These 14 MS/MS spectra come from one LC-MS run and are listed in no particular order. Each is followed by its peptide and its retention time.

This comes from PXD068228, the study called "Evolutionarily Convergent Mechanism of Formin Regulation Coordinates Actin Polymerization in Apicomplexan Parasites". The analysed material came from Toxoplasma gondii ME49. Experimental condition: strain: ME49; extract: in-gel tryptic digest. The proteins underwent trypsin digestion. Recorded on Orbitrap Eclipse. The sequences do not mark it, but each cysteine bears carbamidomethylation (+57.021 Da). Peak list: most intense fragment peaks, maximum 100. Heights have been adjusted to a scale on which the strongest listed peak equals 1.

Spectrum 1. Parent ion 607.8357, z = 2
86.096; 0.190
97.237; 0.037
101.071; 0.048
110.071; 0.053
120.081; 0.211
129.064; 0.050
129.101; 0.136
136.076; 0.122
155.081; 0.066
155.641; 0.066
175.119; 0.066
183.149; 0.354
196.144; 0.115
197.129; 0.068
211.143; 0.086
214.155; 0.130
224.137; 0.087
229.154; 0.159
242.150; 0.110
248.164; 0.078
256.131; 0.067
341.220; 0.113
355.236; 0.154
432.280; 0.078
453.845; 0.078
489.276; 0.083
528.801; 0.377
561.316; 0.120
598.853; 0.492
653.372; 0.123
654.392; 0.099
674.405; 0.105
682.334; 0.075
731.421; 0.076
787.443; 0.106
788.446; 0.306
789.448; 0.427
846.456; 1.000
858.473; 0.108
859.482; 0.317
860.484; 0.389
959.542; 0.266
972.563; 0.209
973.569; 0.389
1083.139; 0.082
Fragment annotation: imm L/I 86.096, y1-H2O+ 129.101, y2+ 248.164, b3+ 256.131, y4+ 432.280, y10++ 528.801, y6+ 674.405, y7+ 789.448, y8+ 846.456, y9+ 959.542
Top candidate: TGPIGDELALTK
Certainty: almost certain, 99%
RT (min): 60.7

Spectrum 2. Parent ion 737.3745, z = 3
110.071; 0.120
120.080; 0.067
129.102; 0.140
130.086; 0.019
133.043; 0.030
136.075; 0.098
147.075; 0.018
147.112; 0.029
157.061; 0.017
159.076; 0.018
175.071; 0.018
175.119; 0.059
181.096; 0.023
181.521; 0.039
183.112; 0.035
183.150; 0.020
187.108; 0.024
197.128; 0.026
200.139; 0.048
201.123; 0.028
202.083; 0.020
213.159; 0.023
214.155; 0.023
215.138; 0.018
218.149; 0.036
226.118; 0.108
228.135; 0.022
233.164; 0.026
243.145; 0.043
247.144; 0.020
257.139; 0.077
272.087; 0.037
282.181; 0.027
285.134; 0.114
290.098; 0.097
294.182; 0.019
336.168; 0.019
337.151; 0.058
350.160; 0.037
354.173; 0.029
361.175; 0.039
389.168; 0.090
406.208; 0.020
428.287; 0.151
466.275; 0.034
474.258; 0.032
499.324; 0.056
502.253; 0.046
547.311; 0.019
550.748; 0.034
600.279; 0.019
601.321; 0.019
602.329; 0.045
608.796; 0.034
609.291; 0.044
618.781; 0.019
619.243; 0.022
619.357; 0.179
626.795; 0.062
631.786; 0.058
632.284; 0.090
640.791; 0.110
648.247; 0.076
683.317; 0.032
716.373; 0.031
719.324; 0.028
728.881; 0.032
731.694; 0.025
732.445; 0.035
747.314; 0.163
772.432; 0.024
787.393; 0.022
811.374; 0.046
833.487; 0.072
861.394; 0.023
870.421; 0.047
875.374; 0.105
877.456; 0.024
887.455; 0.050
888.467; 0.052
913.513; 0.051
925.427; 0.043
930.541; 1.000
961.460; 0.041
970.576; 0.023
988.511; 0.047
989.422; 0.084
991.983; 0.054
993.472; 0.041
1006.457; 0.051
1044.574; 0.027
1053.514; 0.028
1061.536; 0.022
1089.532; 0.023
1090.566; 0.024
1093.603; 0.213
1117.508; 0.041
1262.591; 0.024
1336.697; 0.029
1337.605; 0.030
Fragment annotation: imm H 110.071, imm F 120.080, imm Y 136.075, y1+ 175.119, internal SL-H2O 183.112, internal TL-H2O 197.128, internal VQ-CO 200.139, internal SL 201.123, internal TL 215.138, internal VQ 228.135, internal NK 243.145, a2+ 257.139, b2+ 285.134, internal NKY 406.208, y9++ 547.311, b9-NH3++ 550.748, y5-NH3+ 602.329, y5+ 619.357, b10-H2O++ 631.786, b10-NH3++ 632.284, b10++ 640.791, b5+ 648.247, b6-CH4SO+ 683.317, precursor-NH3+++ 731.694, y6+ 732.445, b6+ 747.314, b7-CH4SO+ 811.374, y7+ 833.487, b7+ 875.374, y8-NH3+ 913.513, y8+ 930.541, b8+ 989.422, b9-CH4SO+ 1053.514, y9+ 1093.603, b9+ 1117.508
Top candidate: HFM(+15.99)SEVQNKYPTLPFSLR
Certainty: almost certain, 99%
RT (min): 72.4

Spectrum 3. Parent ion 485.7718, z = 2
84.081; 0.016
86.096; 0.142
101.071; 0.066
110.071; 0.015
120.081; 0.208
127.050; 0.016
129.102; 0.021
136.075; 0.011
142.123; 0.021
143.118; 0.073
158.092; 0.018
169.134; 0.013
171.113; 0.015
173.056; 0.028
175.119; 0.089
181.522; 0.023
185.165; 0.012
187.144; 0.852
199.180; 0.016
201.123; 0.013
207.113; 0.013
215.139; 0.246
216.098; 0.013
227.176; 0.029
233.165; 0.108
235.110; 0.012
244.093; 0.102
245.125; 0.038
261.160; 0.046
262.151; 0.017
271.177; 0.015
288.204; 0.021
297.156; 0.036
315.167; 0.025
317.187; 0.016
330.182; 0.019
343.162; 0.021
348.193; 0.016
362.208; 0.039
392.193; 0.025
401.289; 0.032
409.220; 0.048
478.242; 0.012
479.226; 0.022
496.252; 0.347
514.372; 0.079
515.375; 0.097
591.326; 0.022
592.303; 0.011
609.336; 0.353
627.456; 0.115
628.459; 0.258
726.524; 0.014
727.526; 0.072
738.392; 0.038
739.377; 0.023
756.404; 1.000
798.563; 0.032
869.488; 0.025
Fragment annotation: imm L/I 86.096, imm F 120.081, y1-NH3+ 158.092, y1+ 175.119, a2+ 187.144, internal LS 201.123, internal SF-CO 207.113, b2+ 215.139, internal LF-CO 233.165, internal SF 235.110, y2-NH3+ 245.125, internal LF 261.160, y2+ 262.151, internal FLS-H2O 330.182, internal FLS 348.193, b3+ 362.208, y3-NH3+ 392.193, y3+ 409.220, y4-H2O+ 478.242, y4-NH3+ 479.226, y4+ 496.252, y5-H2O+ 591.326, y5-NH3+ 592.303, y5+ 609.336, y6-H2O+ 738.392, y6-NH3+ 739.377, y6+ 756.404, y7+ 869.488
Top candidate: TLFLSFSR
Certainty: almost certain, 99%
Probably mixed in: GDAVILILR/2 at m/z 485.31, with b2+ 173.056, b3+ 244.093, y2+ 288.204, b4+ 343.162, y3+ 401.289, y4+ 514.372, y5+ 627.456, y6+ 726.524
RT (min): 76.2

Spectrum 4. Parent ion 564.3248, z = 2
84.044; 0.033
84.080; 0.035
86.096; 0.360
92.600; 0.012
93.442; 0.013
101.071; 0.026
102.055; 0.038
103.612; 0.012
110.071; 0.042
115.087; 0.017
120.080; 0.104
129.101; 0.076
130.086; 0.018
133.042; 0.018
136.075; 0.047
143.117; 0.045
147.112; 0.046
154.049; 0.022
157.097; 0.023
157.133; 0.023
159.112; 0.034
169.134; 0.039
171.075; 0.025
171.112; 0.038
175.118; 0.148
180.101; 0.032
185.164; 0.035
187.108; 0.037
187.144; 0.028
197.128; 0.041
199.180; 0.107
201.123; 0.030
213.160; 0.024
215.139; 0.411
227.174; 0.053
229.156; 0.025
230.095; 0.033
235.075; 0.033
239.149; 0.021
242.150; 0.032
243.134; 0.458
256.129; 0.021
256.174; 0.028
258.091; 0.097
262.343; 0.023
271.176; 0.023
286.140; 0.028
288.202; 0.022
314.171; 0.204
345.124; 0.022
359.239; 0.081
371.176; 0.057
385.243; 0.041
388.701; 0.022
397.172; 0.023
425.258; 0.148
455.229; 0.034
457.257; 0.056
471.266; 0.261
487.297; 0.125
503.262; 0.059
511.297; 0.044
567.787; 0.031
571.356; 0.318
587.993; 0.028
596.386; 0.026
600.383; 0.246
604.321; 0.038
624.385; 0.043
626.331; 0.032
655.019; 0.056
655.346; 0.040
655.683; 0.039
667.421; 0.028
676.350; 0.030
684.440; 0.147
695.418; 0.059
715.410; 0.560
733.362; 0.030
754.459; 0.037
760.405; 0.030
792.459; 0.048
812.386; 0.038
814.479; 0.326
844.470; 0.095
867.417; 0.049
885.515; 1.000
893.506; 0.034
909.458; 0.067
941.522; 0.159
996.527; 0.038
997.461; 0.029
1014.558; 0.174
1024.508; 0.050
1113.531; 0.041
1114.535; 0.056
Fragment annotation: imm E-H2O 84.044, imm L/I 86.096, imm Q 101.071, imm E 102.055, internal AV-CO 143.117, internal AV 171.112, y1+ 175.118, a2+ 215.139, internal IQ 242.150, b2+ 243.134, y2-NH3+ 271.176, internal AVD 286.140, y2+ 288.202, b3+ 314.171, y3+ 359.239, y4+ 487.297, y5+ 600.383, y6+ 715.410, y7+ 814.479, y8+ 885.515, y9+ 1014.558
Top candidate: LEAVDIQAIR
Certainty: almost certain, 99%
RT (min): 62.7

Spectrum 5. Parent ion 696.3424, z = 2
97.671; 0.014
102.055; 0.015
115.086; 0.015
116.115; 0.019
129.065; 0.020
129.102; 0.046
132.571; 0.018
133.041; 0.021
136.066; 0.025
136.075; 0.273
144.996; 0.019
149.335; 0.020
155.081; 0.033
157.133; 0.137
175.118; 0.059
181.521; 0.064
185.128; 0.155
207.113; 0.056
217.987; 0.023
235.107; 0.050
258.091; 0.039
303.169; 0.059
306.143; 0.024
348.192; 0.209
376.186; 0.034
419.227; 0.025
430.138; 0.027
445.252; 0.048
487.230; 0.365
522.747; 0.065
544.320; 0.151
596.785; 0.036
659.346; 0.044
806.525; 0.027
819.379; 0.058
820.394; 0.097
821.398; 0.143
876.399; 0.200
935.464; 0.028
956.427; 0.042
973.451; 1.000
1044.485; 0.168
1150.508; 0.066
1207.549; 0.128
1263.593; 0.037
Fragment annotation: imm Y 136.075, internal PG 155.081, a2+ 157.133, y1+ 175.118, b2+ 185.128, internal YA-CO 207.113, internal YA 235.107, b3+ 348.192, b4+ 419.227, internal PGCD 430.138, y4+ 445.252, y9++ 487.230, y10++ 522.747, y5+ 544.320, y6+ 659.346, y7+ 819.379, y8+ 876.399, y9-NH3+ 956.427, y9+ 973.451, y10+ 1044.485, y11+ 1207.549
Top candidate: AIYAPGCDVGNVR
Certainty: almost certain, 99%
RT (min): 45.3

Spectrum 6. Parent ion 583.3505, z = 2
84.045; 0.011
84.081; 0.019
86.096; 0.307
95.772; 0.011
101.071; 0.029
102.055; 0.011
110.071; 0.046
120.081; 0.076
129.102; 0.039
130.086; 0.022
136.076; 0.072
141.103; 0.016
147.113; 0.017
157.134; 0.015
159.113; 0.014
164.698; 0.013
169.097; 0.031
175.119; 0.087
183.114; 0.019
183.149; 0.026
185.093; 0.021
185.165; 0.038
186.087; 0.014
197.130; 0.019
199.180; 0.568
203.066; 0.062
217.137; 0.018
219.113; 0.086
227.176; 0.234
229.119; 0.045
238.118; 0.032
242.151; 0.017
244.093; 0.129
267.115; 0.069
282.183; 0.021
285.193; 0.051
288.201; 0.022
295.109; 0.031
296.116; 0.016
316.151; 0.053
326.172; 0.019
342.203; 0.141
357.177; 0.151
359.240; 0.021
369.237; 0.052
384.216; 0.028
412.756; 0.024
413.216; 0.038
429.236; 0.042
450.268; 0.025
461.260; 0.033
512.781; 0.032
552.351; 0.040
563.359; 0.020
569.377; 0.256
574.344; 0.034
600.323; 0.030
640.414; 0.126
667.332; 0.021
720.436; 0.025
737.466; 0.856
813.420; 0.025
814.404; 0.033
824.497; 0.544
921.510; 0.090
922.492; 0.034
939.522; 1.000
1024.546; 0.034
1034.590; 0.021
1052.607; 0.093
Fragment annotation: imm L/I 86.096, internal PA-CO 141.103, internal PA 169.097, y1+ 175.119, internal SP 185.093, a2+ 199.180, internal DS 203.066, b2+ 227.176, internal LD 229.119, internal APL 282.183, y5++ 285.193, y2+ 288.201, internal LDS 316.151, b3+ 342.203, y3+ 359.240, y7++ 369.237, y8++ 412.756, b4+ 429.236, internal PAPLA 450.268, y9-H2O++ 461.260, y5-NH3+ 552.351, internal PAPLAI 563.359, y5+ 569.377, precursor-H2O++ 574.344, y6+ 640.414, y7-NH3+ 720.436, y7+ 737.466, y8+ 824.497, y9-H2O+ 921.510, y9-NH3+ 922.492, y9+ 939.522, y10-H2O+ 1034.590, y10+ 1052.607
Top candidate: LLDSPAPLAIR
Certainty: almost certain, 99%
RT (min): 70.5

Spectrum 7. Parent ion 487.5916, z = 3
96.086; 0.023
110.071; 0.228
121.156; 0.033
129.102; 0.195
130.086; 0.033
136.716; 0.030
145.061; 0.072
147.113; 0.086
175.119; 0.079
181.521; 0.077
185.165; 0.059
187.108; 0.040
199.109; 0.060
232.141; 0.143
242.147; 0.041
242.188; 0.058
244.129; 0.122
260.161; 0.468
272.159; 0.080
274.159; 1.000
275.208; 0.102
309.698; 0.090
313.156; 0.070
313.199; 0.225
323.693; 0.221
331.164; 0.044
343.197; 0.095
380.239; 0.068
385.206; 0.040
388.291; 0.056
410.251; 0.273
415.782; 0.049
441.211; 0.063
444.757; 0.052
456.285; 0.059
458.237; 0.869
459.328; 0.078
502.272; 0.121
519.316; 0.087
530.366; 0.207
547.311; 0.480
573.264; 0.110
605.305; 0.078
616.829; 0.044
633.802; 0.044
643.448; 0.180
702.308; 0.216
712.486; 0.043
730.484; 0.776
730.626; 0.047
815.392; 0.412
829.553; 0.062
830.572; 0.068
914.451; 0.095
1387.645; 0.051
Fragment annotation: imm H 110.071, y1+ 175.119, y2+ 232.141, b5++ 274.159, b3+ 313.199, b6++ 323.693, b7++ 380.239, b4+ 410.251, y4-NH3+ 441.211, b8++ 444.757, y4+ 458.237, b9++ 502.272, a5+ 519.316, b5+ 547.311, y5+ 573.264, y6+ 702.308, y7+ 815.392
Top candidate: RGVPHVLEDPEGR
Certainty: almost certain, 99%
RT (min): 27.8

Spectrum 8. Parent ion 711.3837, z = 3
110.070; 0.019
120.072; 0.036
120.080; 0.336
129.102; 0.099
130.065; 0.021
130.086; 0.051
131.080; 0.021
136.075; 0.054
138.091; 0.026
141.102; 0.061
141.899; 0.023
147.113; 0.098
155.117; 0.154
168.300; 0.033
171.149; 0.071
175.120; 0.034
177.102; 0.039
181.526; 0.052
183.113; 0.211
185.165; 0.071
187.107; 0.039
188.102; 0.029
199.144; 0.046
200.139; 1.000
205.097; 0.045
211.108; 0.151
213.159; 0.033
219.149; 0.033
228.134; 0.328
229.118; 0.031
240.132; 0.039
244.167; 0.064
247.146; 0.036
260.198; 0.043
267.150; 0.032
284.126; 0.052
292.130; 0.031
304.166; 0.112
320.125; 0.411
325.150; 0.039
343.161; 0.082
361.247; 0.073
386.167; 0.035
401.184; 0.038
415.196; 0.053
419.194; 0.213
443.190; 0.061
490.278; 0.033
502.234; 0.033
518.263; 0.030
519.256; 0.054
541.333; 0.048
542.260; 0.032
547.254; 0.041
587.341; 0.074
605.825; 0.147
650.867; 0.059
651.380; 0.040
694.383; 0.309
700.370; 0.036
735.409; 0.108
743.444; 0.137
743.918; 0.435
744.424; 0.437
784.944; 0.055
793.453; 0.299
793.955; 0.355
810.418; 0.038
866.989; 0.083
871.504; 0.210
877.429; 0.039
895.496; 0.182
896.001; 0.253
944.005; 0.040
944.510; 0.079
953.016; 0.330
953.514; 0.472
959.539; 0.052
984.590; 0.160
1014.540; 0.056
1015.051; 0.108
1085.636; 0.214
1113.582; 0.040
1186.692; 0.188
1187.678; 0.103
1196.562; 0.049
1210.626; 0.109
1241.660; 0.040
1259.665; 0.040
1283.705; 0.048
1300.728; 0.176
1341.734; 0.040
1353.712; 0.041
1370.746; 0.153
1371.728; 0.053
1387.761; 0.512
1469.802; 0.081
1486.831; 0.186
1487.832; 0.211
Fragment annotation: imm F 120.080, y1-H2O+ 129.102, y1-NH3+ 130.086, y1+ 147.113, internal VV-CO 171.149, internal GF-CO 177.102, internal VS 187.107, internal VV 199.144, a2+ 200.139, internal GF 205.097, b2-NH3+ 211.108, internal FV-CO 219.149, b2+ 228.134, internal LD 229.118, internal FV 247.146, y2+ 260.198, internal GFV 304.166, internal DGF 320.125, b3-H2O+ 325.150, b3+ 343.161, y3+ 361.247, internal DGFV 419.194, a5+ 519.256, b5+ 547.254, y5+ 587.341, y11++ 650.867, y12++ 694.383, y13-NH3++ 735.409, y6+ 743.444, y13++ 743.918, y13++ iso1 744.424, y14-NH3++ 784.944, y14++ 793.453, y14++ iso1 793.955, y15++ 866.989, y7+ 871.504, y16++ 895.496, y16++ iso1 896.001, y17-H2O++ 944.005, y17-H2O++ iso1 944.510, y17++ 953.016, y17++ iso1 953.514, y8+ 984.590, y9+ 1085.636, y10+ 1186.692, y11-NH3+ 1283.705, y11+ 1300.728, y12-NH3+ 1370.746, y12+ 1387.761, y13-NH3+ 1469.802, y13+ 1486.831, y13+ iso1 1487.832
Top candidate: NLDGFVVSNTTIQRPETLK
Certainty: almost certain, 99%
RT (min): 71.1

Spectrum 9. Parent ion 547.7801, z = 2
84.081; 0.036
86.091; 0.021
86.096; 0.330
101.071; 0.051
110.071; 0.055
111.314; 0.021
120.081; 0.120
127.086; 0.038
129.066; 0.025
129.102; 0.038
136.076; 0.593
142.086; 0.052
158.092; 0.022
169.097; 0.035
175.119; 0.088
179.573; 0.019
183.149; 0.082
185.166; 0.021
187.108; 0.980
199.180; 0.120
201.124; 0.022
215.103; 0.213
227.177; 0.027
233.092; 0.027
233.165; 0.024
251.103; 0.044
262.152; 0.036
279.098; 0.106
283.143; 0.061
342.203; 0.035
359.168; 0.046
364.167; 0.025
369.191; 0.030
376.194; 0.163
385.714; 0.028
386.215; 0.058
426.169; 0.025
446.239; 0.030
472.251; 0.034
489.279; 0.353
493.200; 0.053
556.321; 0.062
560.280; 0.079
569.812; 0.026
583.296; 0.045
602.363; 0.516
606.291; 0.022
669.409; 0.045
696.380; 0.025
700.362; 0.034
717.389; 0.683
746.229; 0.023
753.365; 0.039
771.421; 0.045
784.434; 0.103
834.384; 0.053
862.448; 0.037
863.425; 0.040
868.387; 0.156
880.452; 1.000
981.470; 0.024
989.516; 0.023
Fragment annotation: imm L/I 86.096, imm Y 136.076, y1-NH3+ 158.092, y1+ 175.119, a2+ 187.108, internal LL-CO 199.180, b2+ 215.103, internal LL 227.177, internal YD-CO 251.103, y2+ 262.152, internal YD 279.098, internal DLL 342.203, y3-NH3+ 359.168, y3+ 376.194, y4-NH3+ 472.251, y4+ 489.279, y5+ 602.363, y6-NH3+ 700.362, y6+ 717.389, y7-H2O+ 862.448, y7-NH3+ 863.425, y7+ 880.452
Top candidate: DVYDLLNSR
Certainty: almost certain, 99%
RT (min): 72.9

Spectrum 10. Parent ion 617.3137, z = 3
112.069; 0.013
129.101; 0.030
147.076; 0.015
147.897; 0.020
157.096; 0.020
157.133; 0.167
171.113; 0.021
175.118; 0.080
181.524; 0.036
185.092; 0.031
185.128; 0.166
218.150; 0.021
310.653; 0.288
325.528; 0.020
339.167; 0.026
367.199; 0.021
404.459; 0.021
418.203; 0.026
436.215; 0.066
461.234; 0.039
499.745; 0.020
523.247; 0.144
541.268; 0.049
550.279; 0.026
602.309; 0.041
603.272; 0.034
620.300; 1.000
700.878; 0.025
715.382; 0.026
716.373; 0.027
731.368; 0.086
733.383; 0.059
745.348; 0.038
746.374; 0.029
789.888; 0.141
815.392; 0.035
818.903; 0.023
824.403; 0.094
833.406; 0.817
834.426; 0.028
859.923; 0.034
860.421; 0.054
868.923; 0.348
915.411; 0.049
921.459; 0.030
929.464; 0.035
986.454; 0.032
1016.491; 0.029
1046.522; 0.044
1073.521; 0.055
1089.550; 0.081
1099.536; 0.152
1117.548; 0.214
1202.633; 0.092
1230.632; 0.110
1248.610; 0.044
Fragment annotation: internal PS-CO 157.096, a2+ 157.133, y1+ 175.118, internal PS 185.092, b2+ 185.128, y6++ 310.653, y7++ 367.199, y4-H2O+ 418.203, y4+ 436.215, y9++ 461.234, b10-H2O++ 499.745, y5+ 523.247, y6-NH3+ 603.272, y6+ 620.300, y7+ 733.383, y14++ 746.374, y15++ 789.888, y16-H2O++ 824.403, y16++ 833.406, y8+ 834.426, y17-H2O++ 859.923, y17-H2O++ iso1 860.421, y17++ 868.923, y9+ 921.459, b9+ 929.464, b10+ 1016.491, a11+ 1089.550, b11-H2O+ 1099.536, b11+ 1117.548, a12+ 1202.633, b12+ 1230.632, y12+ 1248.610
Top candidate: LASSSRPTESTLPSSSSR
Certainty: almost certain, 99%
RT (min): 20.3

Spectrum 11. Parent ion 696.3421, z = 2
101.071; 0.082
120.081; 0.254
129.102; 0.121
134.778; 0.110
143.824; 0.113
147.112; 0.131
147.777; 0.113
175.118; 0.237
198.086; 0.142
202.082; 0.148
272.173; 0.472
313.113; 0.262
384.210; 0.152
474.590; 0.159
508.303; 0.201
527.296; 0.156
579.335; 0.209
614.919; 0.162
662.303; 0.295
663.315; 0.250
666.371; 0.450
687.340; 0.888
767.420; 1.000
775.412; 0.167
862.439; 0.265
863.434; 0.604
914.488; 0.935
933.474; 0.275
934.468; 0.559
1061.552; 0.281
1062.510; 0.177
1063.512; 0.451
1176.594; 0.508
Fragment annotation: imm F 120.081, y1+ 175.118, internal SN 202.082, y2+ 272.173, b3-H2O+ 313.113, y7++ 384.210, y4+ 508.303, y5+ 579.335, y6+ 666.371, precursor-H2O++ 687.340, y7+ 767.420, y8+ 914.488, y9+ 1061.552
Top candidate: ESNFFTSAHVPR
Certainty: almost certain, 99%
RT (min): 48.9

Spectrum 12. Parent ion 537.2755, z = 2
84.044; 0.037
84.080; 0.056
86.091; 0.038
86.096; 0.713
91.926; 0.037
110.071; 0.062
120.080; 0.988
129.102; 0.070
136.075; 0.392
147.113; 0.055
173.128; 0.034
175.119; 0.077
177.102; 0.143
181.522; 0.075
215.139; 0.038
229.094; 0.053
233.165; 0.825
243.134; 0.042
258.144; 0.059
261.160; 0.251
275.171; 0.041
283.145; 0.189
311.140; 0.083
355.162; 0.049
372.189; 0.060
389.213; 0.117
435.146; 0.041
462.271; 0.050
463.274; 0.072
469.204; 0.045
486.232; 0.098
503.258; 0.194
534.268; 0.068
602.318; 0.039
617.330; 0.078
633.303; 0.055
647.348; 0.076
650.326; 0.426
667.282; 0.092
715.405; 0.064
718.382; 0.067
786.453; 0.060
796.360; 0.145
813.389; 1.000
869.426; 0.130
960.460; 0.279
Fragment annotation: imm Q-NH3 84.044, imm K-NH3 84.080, imm L/I 86.096, imm F 120.080, y1-H2O+ 129.102, imm Y 136.075, y1+ 147.113, internal NN 229.094, a2+ 233.165, y2-NH3+ 258.144, b2+ 261.160, y2+ 275.171, internal FY-CO 283.145, internal FY 311.140, y3-NH3+ 372.189, y3+ 389.213, y4-NH3+ 486.232, y4+ 503.258, y5-NH3+ 633.303, y5+ 650.326, y6-NH3+ 796.360, y6+ 813.389, y7+ 960.460
Top candidate: LFYFNNQK
Certainty: almost certain, 99%
RT (min): 52.8

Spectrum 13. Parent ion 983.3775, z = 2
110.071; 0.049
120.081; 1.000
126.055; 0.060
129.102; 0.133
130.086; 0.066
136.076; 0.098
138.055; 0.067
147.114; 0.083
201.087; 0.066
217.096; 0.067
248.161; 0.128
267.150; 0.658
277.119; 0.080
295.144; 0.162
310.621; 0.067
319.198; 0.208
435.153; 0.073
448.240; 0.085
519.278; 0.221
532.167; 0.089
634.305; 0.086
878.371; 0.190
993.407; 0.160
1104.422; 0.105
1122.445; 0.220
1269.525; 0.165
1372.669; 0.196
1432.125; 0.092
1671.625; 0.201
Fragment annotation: imm F 120.081, y1-H2O+ 129.102, y1-NH3+ 130.086, y1+ 147.114, internal AE 201.087, y2+ 248.161, a2+ 267.150, internal FE 277.119, b2+ 295.144, y3+ 319.198, internal FGDD 435.153, y4+ 448.240, y5+ 519.278, y6+ 634.305, y8+ 878.371, y9+ 993.407, y10-H2O+ 1104.422, y10+ 1122.445, y11+ 1269.525, y15+ 1671.625
Top candidate: FFGDDDFEDDEDAEATK
Certainty: almost certain, 99%
RT (min): 71.1

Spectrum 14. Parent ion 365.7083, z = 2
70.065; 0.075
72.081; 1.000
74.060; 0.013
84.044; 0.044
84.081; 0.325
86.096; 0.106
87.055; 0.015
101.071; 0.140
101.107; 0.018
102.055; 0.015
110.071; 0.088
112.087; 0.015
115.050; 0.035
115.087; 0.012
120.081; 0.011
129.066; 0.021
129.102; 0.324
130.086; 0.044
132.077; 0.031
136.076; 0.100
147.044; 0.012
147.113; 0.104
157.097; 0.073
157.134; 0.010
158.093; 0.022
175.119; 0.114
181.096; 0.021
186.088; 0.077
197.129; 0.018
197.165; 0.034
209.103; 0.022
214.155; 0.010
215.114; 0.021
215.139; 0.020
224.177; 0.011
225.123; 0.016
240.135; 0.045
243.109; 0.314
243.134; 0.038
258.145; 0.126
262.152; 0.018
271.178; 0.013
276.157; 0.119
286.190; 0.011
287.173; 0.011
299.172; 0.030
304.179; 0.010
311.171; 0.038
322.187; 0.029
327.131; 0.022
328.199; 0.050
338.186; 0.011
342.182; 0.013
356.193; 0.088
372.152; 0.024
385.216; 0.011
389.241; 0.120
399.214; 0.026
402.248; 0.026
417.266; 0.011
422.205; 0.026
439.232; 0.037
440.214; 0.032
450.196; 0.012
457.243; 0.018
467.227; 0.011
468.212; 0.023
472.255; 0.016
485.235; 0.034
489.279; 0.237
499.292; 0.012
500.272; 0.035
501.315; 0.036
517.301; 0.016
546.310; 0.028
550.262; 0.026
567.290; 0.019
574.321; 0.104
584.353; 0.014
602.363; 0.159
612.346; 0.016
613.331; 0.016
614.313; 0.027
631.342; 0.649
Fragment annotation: imm V 72.081, imm E-H2O 84.044, imm K-NH3 84.081, imm L/I 86.096, internal GG-CO 87.055, imm Q 101.071, imm K 101.107, imm E 102.055, internal GG 115.050, a2+ 129.102, y1-NH3+ 130.086, y1+ 147.113, b2+ 157.097, internal GQ-CO 158.093, internal GQ 186.088, internal LE-CO 215.139, internal LE-H2O 225.123, internal GGQ 243.109, internal LE 243.134, y2-H2O+ 258.145, y2+ 276.157, internal GQL 299.172, b4+ 342.182, internal GGQL 356.193, y3+ 389.241, y4-H2O+ 499.292, y4-NH3+ 500.272, y4+ 517.301, y5+ 574.321, y6-H2O+ 613.331, y6-NH3+ 614.313, y6+ 631.342
Top candidate: VGGQLEK
Certainty: almost certain, 99%
RT (min): 12.3